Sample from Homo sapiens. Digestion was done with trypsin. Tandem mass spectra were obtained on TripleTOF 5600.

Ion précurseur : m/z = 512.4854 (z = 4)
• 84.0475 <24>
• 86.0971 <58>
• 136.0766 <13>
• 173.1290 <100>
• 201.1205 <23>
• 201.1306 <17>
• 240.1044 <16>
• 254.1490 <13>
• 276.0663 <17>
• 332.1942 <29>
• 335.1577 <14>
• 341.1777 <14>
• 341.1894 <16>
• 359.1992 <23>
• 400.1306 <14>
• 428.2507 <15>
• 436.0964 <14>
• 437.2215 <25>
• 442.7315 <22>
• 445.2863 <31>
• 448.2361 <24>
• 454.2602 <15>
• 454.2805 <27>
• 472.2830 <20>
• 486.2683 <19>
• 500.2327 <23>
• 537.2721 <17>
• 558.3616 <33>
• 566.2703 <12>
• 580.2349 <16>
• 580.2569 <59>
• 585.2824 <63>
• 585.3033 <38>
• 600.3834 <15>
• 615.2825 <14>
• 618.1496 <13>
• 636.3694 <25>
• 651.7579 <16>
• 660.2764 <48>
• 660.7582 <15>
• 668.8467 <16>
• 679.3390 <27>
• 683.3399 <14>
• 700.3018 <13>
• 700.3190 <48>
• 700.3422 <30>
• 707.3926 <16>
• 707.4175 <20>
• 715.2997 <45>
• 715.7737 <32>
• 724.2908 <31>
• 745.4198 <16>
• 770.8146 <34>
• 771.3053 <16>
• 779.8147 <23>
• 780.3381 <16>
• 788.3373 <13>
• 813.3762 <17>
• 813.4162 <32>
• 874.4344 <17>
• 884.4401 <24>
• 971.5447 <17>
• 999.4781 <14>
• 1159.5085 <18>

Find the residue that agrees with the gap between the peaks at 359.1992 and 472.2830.
A difference of 113.0838 is observed; it matches leucine or isoleucine (L/I), residue mass 113.0841.

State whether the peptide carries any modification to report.
Yes, this peptide carries carbamidomethylation on C8, carbamidomethylation on C9 and carbamidomethylation on C16.

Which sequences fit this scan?
SLGTIQQC[Carbamidomethyl]C[Carbamidomethyl]DAIDHLC[Carbamidomethyl]R, 99%

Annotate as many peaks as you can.
86.0971 -> immonium L/I | 173.1290 -> a2 | 201.1205 -> b2 | 276.0663 -> internal-C[Carbamidomethyl]D | 335.1577 -> y2 | 341.1777 -> b4-H2O | 359.1992 -> b4 | 436.0964 -> internal-C[Carbamidomethyl]C[Carbamidomethyl]D | 442.7315 -> y7 2+ | 448.2361 -> y3 | 454.2602 -> b5-H2O | 472.2830 -> b5 | 500.2327 -> y8 2+ | 580.2569 -> y9 2+ | 585.2824 -> y4 | 651.7579 -> y10-NH3 2+ | 660.2764 -> y10 2+ | 700.3190 -> y5 | 715.2997 -> y11-H2O 2+ | 715.7737 -> y11-NH3 2+ | 724.2908 -> y11 2+ | 779.8147 -> y12-NH3 2+ | 788.3373 -> y12 2+ | 813.4162 -> y6 | 884.4401 -> y7 | 999.4781 -> y8 | 1159.5085 -> y9

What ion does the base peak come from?
For m/z 173.1290, the assignment is a2: the first 2 residues (SL), charge 1+, minus CO.

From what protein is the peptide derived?
DNA-dependent protein kinase catalytic subunit (PRKDC, P78527), residues 1120 to 1136.